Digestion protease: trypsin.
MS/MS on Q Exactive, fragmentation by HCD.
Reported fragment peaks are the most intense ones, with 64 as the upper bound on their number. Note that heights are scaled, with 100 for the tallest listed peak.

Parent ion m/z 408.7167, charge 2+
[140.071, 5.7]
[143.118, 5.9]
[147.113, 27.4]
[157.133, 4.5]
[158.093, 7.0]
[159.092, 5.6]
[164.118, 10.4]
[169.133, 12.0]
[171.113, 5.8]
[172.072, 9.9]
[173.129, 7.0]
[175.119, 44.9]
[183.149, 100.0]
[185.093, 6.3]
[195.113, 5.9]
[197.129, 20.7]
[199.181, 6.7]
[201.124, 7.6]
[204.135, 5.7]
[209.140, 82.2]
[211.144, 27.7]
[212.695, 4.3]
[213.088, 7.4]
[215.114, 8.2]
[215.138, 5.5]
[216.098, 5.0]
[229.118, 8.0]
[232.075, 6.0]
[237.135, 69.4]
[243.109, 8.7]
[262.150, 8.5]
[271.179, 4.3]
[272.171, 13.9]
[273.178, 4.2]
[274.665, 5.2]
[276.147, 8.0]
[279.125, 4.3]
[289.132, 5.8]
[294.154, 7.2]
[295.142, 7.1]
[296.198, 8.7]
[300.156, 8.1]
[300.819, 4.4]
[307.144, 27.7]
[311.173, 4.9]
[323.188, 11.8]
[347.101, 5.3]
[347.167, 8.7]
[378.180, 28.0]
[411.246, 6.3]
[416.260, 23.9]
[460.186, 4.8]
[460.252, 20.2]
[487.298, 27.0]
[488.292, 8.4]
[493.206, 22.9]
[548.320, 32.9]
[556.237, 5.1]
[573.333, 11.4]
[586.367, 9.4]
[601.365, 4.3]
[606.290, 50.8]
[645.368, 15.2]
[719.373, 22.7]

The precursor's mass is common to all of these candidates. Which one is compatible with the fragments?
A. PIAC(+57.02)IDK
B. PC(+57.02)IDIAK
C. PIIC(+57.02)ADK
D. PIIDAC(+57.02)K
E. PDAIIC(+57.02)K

Answer: D
The matched b and y ions number 4 for A, 2 for B, 5 for C, 7 for D and 4 for E.

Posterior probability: 0.99
Peak annotations: 147.113 is y1; 183.149 is a2; 211.144 is b2; 289.132 is y2-H2O; 300.156 is internal IDA; 307.144 is y2; 347.101 is internal DAC(+57.02); 378.180 is y3; 460.186 is internal IDAC(+57.02); 493.206 is y4; 606.290 is y5; 719.373 is y6